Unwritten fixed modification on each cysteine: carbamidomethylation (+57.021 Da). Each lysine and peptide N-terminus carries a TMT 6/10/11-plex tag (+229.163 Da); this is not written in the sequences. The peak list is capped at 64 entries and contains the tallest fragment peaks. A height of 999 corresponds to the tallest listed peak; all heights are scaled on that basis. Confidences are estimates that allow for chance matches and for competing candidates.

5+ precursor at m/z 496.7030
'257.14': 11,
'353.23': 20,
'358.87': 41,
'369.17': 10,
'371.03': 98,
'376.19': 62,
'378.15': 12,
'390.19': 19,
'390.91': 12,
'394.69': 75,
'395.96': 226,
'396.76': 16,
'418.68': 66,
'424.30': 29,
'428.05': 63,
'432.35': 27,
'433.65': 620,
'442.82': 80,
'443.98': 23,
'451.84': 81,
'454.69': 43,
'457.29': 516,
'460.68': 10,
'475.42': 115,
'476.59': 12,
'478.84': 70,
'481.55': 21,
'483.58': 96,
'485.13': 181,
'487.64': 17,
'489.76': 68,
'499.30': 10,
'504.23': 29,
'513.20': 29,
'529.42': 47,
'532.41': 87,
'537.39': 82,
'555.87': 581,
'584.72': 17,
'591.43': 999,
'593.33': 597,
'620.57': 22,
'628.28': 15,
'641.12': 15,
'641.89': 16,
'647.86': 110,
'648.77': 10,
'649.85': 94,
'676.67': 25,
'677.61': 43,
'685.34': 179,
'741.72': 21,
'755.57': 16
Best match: KLDAGNQLALIEELHK - 99%
Modified residues: only the fixed ones
Molecular formula: C103[13C]12H194N25[15N]3O31
Explained intensity: 49%
Bond coverage: 7 of 15
Source protein: Stalled ribosome sensor GCN1 (Gcn1, E9PVA8)
Organism: Mus musculus
Precursor neutral mass: 2478.479 Da
Peak assignments:
'257.14': 11 <?>,
'353.23': 20 <?>,
'358.87': 41 <?>,
'369.17': 10 <?>,
'371.03': 98 <?>,
'376.19': 62 <y1>,
'378.15': 12 <?>,
'390.19': 19 <?>,
'390.91': 12 <?>,
'394.69': 75 <?>,
'395.96': 226 <?>,
'396.76': 16 <?>,
'418.68': 66 <?>,
'424.30': 29 <?>,
'428.05': 63 <?>,
'432.35': 27 <?>,
'433.65': 620 <?>,
'442.82': 80 <y5²⁺>,
'443.98': 23 <?>,
'451.84': 81 <?>,
'454.69': 43 <?>,
'457.29': 516 <?>,
'460.68': 10 <?>,
'475.42': 115 <?>,
'476.59': 12 <?>,
'478.84': 70 <?>,
'481.55': 21 <?>,
'483.58': 96 <?>,
'485.13': 181 <?>,
'487.64': 17 <?>,
'489.76': 68 <?>,
'499.30': 10 <?>,
'504.23': 29 <?>,
'513.20': 29 <?>,
'529.42': 47 <b6²⁺>,
'532.41': 87 <y12³⁺>,
'537.39': 82 <?>,
'555.87': 581 <y13³⁺ or y7²⁺>,
'584.72': 17 <?>,
'591.43': 999 <y8²⁺>,
'593.33': 597 <b7²⁺>,
'620.57': 22 <?>,
'628.28': 15 <?>,
'641.12': 15 <?>,
'641.89': 16 <?>,
'647.86': 110 <y9²⁺>,
'648.77': 10 <?>,
'649.85': 94 <b8²⁺>,
'676.67': 25 <?>,
'677.61': 43 <?>,
'685.34': 179 <b9²⁺>,
'741.72': 21 <?>,
'755.57': 16 <?>

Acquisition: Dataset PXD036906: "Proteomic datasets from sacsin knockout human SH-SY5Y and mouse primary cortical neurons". Sample: Mus musculus. Protein cleavage by trypsin. The fragmentation method was CID. Fragment tolerance: 0.5 m/z.